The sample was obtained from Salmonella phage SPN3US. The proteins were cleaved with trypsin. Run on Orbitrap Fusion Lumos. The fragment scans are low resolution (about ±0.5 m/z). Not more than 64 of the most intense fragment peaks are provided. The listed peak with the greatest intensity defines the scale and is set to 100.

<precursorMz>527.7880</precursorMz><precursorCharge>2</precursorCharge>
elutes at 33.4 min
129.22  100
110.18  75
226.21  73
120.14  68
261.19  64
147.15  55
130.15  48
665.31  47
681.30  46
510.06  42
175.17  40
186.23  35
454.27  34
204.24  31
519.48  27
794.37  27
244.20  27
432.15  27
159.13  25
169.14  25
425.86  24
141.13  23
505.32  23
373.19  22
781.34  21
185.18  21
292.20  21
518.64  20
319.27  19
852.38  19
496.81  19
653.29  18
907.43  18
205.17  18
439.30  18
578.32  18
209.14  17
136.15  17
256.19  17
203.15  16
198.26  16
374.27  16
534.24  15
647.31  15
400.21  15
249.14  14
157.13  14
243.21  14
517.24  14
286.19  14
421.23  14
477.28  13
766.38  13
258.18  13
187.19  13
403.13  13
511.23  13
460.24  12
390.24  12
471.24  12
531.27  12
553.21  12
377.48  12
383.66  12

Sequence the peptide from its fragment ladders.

The neutral mass is 1053.561 Da for the 2+ precursor at m/z 527.7880.

y series | from C-terminus | start H2O + H+ (19.018):
y1 147.15: +128.13 = K/Q
y2 261.19: +114.04 = N
y 578.32: +317.13 = a gap that could be M + W
y 665.31: +86.99 = S
y 907.43: +242.12 = a gap that could be E + L/I, or K/Q + N
Intact peptide (MH+) less the final y ion: 147.14 = F

b series, N-terminal end first, starting from the mass of a proton (1.007):
b 390.24: +389.23 = a stretch of undetermined residues
b 477.28: +87.04 = S
b 534.24: +56.96 = G
b 681.30: +147.06 = F
b 794.37: +113.07 = L/I
Beyond the last b ion, up to the whole peptide (MH+, less water): 242.19 = a gap that could be E + L/I, or K/Q + N

These steps get as far as F<242.12>SGFLN(K/Q), leaving the gaps open. Each L may be isoleucine.

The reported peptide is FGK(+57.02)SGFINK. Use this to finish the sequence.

The gap of 242.12 is GK(+57.02), calculated 242.138.
Peptide mass: 1053.561 Da (calculated).

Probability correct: 90%
Fragment ions:
147.15	y1
261.19	y2
578.32	y5
665.31	y6
425.86	y7^2
907.43	y8
454.27	y8^2
390.24	b3
477.28	b4
534.24	b5
681.30	b6
794.37	b7
647.31	y6-18
373.19	b3-17
460.24	b4-17
517.24	b5-17
518.64	parent-18^2